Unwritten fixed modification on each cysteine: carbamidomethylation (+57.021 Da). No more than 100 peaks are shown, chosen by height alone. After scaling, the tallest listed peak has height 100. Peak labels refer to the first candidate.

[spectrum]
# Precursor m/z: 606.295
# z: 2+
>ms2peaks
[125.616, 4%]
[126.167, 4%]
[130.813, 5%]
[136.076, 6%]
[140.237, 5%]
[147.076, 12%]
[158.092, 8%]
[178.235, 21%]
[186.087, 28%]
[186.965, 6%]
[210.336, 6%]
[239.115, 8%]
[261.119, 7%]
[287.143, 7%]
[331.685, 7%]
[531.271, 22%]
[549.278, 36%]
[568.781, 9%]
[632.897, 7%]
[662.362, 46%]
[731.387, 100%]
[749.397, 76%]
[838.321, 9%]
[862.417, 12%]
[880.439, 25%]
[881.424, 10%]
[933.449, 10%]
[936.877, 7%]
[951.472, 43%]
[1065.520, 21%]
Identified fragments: 147.076: y2; 261.119: y3; 239.115: b2; 549.278: b6; 662.362: b7; 331.685: b7 2+; 749.397: b8; 880.439: b9; 951.472: b10; 1065.520: b11; 568.781: b12 2+; 531.271: b6-H2O; 731.387: b8-H2O; 862.417: b9-H2O; 933.449: b10-H2O; 158.092: internal-AN-CO; 186.087: internal-AN
Rank 1: HTGPGVLSMANAG (99%)
Monoisotopic mass: 1210.5765 Da
Bond coverage: 8 of 12
Precursor neutral mass: 1210.575 Da
Specificity: one end was not made by the enzyme
Order taken from the database: H1-T2, G3-V6

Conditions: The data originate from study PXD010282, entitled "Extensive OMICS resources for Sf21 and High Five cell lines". The study's record names Spodoptera frugiperda and Trichoplusia ni. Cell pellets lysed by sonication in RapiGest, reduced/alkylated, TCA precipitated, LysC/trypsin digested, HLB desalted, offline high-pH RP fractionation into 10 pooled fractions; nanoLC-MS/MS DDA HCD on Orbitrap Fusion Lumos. Conditions of this sample: strain: High Five; material: cells; extract: tryptic peptides, high pH reversed-phase prefractionated; method: MaxQuant Andromeda peak list, HCD FTMS. Proteins were proteolysed with trypsin. Note that fragments of known charge are reported as if singly charged.